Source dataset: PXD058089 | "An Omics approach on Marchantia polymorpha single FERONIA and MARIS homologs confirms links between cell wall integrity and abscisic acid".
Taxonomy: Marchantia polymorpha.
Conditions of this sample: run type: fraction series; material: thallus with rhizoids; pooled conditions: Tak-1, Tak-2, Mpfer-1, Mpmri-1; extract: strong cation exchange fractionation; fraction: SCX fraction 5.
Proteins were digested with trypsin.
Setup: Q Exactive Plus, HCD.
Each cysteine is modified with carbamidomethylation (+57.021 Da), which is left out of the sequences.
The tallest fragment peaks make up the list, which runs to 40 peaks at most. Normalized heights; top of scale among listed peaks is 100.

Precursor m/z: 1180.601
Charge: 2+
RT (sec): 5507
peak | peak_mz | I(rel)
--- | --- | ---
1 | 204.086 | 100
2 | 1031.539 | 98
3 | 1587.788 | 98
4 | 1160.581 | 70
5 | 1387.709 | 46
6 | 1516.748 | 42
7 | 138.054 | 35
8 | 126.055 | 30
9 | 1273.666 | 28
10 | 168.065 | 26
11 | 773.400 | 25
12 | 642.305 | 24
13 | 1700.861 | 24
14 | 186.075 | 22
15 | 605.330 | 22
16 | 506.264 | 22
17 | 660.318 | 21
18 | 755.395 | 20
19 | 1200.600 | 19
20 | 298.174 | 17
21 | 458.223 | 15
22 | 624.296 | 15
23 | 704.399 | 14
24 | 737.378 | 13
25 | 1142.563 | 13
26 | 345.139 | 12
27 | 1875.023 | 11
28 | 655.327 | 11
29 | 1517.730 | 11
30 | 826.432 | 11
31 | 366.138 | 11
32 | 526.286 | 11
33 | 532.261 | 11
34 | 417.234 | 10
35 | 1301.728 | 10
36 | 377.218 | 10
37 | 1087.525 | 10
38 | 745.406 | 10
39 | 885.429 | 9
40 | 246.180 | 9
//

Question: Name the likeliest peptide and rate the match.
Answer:
#1 TTLTDQIAENIEPTEVVEMVK	99%

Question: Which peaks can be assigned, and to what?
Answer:
246.180: y2
298.174: b3-H2O
345.139: int. TDQ
377.218: y3
417.234: b4
458.223: int. LTDQ
506.264: y4
526.286: int. PTEVV
532.261: b5
605.330: y5
642.305: b6-H2O
655.327: int. PTEVVE
660.318: b6
704.399: y6
745.406: a7
755.395: b7-H2O
773.400: b7
826.432: b8-H2O
1031.539: y9
1087.525: b10
1142.563: y10-H2O
1160.581: y10
1200.600: b11
1273.666: y11
1387.709: y12
1516.748: y13
1587.788: y14
1700.861: y15

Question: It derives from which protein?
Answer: W2 domain-containing protein (Mp_1g04800, A0AAF6ALK0), residues 258 to 278 (shared; other genes: 1).

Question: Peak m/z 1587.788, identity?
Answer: It is y14 at m/z 1587.788: the last 14 residues (AENIEPTEVVEMVK), charge 1+.

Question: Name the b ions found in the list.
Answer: b4, b5, b6, b7, b10 and b11.

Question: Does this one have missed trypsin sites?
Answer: No missed cleavages.